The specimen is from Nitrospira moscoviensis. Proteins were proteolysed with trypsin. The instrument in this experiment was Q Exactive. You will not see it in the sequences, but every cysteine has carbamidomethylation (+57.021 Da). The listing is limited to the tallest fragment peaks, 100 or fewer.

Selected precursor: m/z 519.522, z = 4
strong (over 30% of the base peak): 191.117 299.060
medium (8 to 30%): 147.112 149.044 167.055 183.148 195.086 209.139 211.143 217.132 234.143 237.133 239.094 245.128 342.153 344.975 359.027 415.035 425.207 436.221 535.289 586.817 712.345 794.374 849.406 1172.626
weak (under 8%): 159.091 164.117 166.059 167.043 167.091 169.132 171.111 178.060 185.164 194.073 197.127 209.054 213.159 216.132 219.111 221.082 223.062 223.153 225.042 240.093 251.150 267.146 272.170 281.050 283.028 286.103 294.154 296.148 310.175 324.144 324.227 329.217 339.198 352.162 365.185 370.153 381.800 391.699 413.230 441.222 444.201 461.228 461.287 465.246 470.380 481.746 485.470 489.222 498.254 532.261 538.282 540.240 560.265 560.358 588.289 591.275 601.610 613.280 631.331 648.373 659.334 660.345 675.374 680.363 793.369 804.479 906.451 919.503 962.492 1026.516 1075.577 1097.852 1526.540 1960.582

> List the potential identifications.
AFFGHVPFPLLHVDTSYK, 99%

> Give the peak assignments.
{"y1": 147.112, "y2": 310.175, "y4": 498.254, "y5": 613.280, "y6": 712.345, "y7": 849.406, "y7++": 425.207, "y8": 962.492, "y8++": 481.746, "y9": 1075.577, "y10": 1172.626, "y10++": 586.817, "y11++": 660.345, "b2": 219.111, "b5": 560.265, "b6": 659.334, "a2": 191.117, "a5": 532.261, "a6": 631.331, "internal GHV": 294.154, "internal PLL": 324.227, "internal FGH": 342.153, "internal FFG": 352.162, "internal FGHV": 441.222, "internal PLLH": 461.287, "internal LHVD": 465.246, "internal FFGH": 489.222}

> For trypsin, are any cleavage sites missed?
The peptide contains none.

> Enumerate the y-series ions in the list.
y1, y2, y4, y5, y6, y7, y8, y9, y10 and y11.

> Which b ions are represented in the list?
b2, b5 and b6.

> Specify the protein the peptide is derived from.
Sulfate adenylyltransferase subunit 2 (cysD, A0A0K2G762), residues 45 to 62.